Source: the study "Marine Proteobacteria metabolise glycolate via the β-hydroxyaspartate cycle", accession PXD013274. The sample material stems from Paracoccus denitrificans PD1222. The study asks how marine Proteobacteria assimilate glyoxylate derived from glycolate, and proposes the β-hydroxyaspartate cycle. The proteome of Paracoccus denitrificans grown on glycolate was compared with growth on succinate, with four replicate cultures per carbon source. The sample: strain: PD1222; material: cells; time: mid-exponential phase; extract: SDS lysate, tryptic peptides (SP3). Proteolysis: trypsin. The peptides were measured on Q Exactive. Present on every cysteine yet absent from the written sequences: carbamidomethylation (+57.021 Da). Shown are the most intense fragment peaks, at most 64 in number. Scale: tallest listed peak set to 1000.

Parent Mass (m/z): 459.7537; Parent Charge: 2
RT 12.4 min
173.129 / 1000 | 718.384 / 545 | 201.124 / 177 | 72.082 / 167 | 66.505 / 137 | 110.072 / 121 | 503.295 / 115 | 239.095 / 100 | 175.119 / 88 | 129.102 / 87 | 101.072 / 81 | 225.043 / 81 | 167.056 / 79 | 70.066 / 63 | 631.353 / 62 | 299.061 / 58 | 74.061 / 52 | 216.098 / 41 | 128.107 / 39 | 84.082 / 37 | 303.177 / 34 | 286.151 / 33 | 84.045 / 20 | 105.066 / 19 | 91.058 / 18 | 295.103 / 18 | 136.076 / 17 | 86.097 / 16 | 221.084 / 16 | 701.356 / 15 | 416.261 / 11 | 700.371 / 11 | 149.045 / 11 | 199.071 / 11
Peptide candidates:
- TVSQSIQR [99%]
Modifications: none
Molecular formula: C37H67N13O14
Monoisotopic mass: 917.4930 Da
Mass error: -0.2 ppm
Bond coverage: 6 of 7
Neutral mass: 917.493 Da
Order not shown by the fragments: T1-V2
Matched peaks:
m/z 72.082: imm(V)
m/z 74.061: a1
m/z 84.045: imm(Q-NH3)
m/z 86.097: imm(L/I)
m/z 101.072: imm(Q)
m/z 173.129: a2
m/z 175.119: y1
m/z 201.124: b2
m/z 216.098: internal SQ
m/z 286.151: y2-NH3
m/z 303.177: y2
m/z 416.261: y3
m/z 503.295: y4
m/z 631.353: y5
m/z 700.371: y6-H2O
m/z 701.356: y6-NH3
m/z 718.384: y6